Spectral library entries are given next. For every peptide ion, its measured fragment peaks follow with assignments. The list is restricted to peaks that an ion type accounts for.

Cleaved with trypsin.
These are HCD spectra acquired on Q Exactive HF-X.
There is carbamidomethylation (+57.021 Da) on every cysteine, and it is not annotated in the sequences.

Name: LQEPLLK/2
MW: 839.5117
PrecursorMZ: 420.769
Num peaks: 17
101.072 16 imm Q
129.104 92 y1-H2O
130.088 45 y1-NH3
147.115 83 y1
225.126 36 b2-NH3
242.153 68 b2
260.200 53 y2
324.232 16 int. PLL
355.221 19 y6-H2O^2
451.226 21 b4-NH3
468.254 30 b4
470.340 100 y4
581.375 81 y5-H2O
599.384 80 y5
709.437 18 y6-H2O
710.418 91 y6-NH3
727.447 53 y6
Confidence: 99%

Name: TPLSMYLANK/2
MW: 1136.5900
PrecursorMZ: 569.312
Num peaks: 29
104.055 8 imm M
129.104 54 y1-H2O
130.089 26 y1-NH3
136.078 35 imm Y
147.115 47 y1
157.136 21 int. LA-CO
171.115 60 a2
173.131 11 int. LS-CO
183.152 44 int. PL-CO
185.131 11 int. LA
186.089 8 int. AN
199.111 41 b2
201.126 12 int. LS
211.146 26 int. PL
261.160 29 y2
298.180 9 int. PLS
312.196 22 b3
332.198 27 y3
381.217 7 b4-H2O
382.147 9 int. SMY
445.283 18 y4
509.780 12 y9-H2O^2
518.785 63 y9^2
560.301 10 precursor-H2O^2
608.345 28 y5
693.335 7 b6
739.387 29 y6
826.423 100 y7
939.511 51 y8
Confidence: 98%

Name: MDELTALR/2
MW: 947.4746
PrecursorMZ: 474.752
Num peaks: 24
102.057 7 imm E
104.055 85 imm M
158.095 5 y1-NH3
175.121 42 y1
187.146 10 int. LT-CO
197.131 10 int. LT-H2O
215.142 11 int. LT
217.084 6 int. DE-CO
219.083 35 a2
245.080 20 int. DE
247.078 70 b2
271.181 8 y2-NH3
288.206 13 y2
348.128 4 a3
358.111 4 b3-H2O
358.167 4 int. DEL
359.245 25 y3
376.122 40 b3
460.294 92 y4
573.380 62 y5
684.414 12 y6-H2O
702.424 86 y6
799.437 9 y7-H2O
817.452 100 y7
Confidence: 99%

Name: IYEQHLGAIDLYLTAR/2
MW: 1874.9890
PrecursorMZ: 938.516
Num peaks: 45
110.073 11 imm H
136.078 15 imm Y
175.121 10 y1
215.142 4 int. LT
223.158 4 int. HL-CO
246.160 4 y2
249.163 16 a2
251.153 7 int. HL
258.112 4 int. EQ
266.129 4 int. QH
277.158 16 b2
347.208 8 y3
379.213 5 int. QHL
395.171 7 int. EQH
406.205 11 b3
421.176 4 int. YEQ
460.294 7 y4
508.259 4 int. EQHL
534.264 7 b4
558.239 4 int. YEQH
623.360 7 y5
643.328 24 a5
671.323 36 b5
671.887 28 y12^2
726.913 10 y13-H2O^2
727.408 13 y13-NH3^2
735.919 6 y13^2
736.442 23 y6
756.417 11 a6
784.409 34 b6
791.431 8 y14-H2O^2
800.439 12 y14^2
841.428 7 b7
851.473 17 y7
881.970 9 y15^2
912.468 10 b8
929.508 8 precursor-H2O^2
930.006 11 precursor-NH3^2
964.559 15 y8
1025.553 6 b9
1035.596 13 y9
1092.618 100 y10
1140.577 6 b10
1205.704 48 y11
1342.765 24 y12
Confidence: 99%

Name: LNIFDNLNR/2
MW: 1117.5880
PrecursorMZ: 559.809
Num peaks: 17
120.083 11 imm F
175.121 9 y1
200.142 24 a2
211.110 19 b2-NH3
228.137 100 b2
289.168 5 y2
341.223 10 b3
402.254 4 y3
516.296 34 y4
614.300 4 y5-NH3
631.324 52 y5
761.366 3 y6-NH3
778.394 87 y6
874.454 3 y7-NH3
891.480 48 y7
988.490 4 y8-NH3
1005.530 15 y8
Confidence: 99%